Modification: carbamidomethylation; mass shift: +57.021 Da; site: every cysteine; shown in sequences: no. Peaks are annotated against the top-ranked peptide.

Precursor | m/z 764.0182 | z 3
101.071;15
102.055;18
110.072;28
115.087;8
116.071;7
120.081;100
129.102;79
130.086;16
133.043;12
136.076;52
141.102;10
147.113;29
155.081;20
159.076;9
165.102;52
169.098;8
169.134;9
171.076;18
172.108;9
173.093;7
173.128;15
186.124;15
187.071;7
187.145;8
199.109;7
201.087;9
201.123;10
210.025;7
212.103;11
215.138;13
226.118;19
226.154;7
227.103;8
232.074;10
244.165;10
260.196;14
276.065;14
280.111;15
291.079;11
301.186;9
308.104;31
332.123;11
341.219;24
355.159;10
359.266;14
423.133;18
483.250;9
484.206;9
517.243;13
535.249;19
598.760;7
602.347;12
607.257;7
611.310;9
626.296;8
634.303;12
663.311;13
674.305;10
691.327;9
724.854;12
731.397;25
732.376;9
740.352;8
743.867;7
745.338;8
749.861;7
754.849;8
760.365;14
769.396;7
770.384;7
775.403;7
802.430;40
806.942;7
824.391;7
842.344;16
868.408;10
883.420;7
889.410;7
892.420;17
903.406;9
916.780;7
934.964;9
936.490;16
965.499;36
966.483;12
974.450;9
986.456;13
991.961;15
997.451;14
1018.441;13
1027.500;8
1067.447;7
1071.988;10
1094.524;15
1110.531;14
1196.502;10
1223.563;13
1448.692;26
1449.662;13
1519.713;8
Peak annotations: y1 = 147.113, y2 = 260.196, y3 = 359.266, y5 = 602.347, y6 = 731.397, y7 = 802.430, y8 = 965.499, y8(2+) = 483.250, y9 = 1094.524, y10 = 1223.563, y13 = 1448.692, y13(2+) = 724.854, y14 = 1519.713, y14(2+) = 760.365, y18(2+) = 991.961, y19(2+) = 1071.988, b2 = 308.104, b3 = 423.133, b7 = 842.344, b10 = 1067.447, b11 = 1196.502, b11(2+) = 598.760, y1-H2O = 129.102, y1-NH3 = 130.086, a2 = 280.111, internal APG = 226.118, internal PGAE = 355.159, internal PGAEE = 484.206, Q immonium = 101.071, E immonium = 102.055, F immonium = 120.081, C(cam) immonium = 133.043, Y immonium = 136.076
Proposed peptide: FCDYGKAPGAEEYAQ(deam)QDVLK (high)
Modified residues: deamidation on Q15 | Chemical formula: C101H148N24O35S | Error: +3.0 ppm | Explained intensity: 49% | Cleavages seen: 14 of 19 | Source protein: 2',3'-cyclic-nucleotide 3'-phosphodiesterase (CNP, P09543) | Neutral mass: 2289.033 Da

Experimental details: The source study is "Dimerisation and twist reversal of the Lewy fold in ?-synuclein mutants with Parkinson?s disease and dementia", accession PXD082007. Species: Homo sapiens. Recorded for this sample: material: brain; extract: sarkosyl-insoluble fraction; method: label-free LC-MS/MS, Q Exactive Plus. Peptides were produced with trypsin as the protease. Fragmentation: HCD.